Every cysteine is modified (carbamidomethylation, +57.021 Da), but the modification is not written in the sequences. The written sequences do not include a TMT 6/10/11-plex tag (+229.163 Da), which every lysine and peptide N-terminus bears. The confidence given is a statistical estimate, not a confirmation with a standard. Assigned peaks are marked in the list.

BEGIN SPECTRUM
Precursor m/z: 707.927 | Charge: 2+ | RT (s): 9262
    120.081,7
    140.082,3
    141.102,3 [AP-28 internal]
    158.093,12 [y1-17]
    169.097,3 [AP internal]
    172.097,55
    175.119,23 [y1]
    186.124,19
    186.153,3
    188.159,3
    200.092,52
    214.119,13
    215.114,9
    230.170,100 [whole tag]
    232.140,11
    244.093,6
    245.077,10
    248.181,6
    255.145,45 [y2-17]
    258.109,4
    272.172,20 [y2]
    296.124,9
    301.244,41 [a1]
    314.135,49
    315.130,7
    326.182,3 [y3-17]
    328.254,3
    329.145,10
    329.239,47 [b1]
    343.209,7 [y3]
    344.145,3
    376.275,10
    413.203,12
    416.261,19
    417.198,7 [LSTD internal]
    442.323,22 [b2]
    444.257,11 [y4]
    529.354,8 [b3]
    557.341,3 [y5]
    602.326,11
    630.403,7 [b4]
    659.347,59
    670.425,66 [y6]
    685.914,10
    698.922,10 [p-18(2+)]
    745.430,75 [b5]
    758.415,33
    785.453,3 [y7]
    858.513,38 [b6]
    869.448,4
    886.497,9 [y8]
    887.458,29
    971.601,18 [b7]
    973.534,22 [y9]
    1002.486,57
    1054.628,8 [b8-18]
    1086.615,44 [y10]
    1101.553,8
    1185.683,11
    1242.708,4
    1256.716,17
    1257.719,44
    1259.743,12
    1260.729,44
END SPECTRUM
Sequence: VLSTDILTAPR
How sure: high, 99%
Theoretical neutral mass: 1413.8394 Da
Matched intensity: 49%
Source protein: Ral GTPase-activating protein subunit alpha-2 (RALGAPA2, Q2PPJ7)
Location: 1088-1098
Observed mass: 1413.839 Da
Residues the ladder does not order: none

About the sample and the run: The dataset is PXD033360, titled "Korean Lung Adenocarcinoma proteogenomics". Species of origin: Homo sapiens. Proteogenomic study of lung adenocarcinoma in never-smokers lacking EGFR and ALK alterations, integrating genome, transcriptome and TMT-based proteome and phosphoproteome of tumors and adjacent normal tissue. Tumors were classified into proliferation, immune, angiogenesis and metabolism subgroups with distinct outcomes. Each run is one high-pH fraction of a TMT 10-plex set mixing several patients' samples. Recorded for this sample: material: lung tissue; clinical group: never-smoker lung adenocarcinoma without EGFR or ALK alteration; extract: tryptic peptides, high-pH reversed-phase fraction, global proteome; fraction: 13. Digest: trypsin. Instrument: Q Exactive, HCD.